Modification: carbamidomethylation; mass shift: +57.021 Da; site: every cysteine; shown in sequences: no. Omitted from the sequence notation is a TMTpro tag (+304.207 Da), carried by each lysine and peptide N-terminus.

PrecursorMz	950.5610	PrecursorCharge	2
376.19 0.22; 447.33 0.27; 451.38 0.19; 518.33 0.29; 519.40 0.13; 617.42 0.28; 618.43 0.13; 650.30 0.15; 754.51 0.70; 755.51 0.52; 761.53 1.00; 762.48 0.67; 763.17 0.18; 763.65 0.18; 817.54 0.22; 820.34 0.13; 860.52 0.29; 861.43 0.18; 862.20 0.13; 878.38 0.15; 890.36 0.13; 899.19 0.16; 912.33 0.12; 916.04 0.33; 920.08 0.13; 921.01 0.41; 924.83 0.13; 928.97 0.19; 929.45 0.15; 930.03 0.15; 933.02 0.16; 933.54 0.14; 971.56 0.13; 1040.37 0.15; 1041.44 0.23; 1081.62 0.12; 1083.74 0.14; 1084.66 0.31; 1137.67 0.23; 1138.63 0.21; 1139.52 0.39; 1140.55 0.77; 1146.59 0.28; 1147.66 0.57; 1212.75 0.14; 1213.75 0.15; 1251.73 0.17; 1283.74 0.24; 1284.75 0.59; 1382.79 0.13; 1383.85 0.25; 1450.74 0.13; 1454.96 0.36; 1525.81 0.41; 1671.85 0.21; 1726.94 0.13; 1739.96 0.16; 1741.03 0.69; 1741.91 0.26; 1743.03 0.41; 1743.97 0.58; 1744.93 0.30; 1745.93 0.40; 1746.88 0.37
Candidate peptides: {"AAAVAELTDKFR": "90%"}
Elemental formula: C73[13C]14H144N18[15N]4O24
Calculated mass: 1899.1075 Da
Matched intensity: 19%
Cleavages seen: 7 of 11
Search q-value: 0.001
Protein match: Large ribosomal subunit protein uL10 (rplJ, A0A291QDV6)
Precursor neutral mass: 1899.107 Da
Residues the ladder does not order: L7-D9, K10-R12
Peaks accounted for: b1 376.19, b2 447.33, b3 518.33, b3 isotope 519.40, b4 617.42, b4 isotope 618.43, y3 754.51, y11++ 763.17, b6 817.54, y6 1083.74, b9 1146.59, y7 1212.75, y8 1283.74, y9 1382.79

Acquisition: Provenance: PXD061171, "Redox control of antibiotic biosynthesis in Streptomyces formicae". Sample from Streptomyces formicae. Recorded for this sample: material: whole-cell biomass; medium: SFM agar; time: 5 days growth. Proteolysis: trypsin. For these measurements the instrument was Orbitrap Eclipse and fragmentation was done by CID. Expect fragment mass errors of up to 0.5 m/z.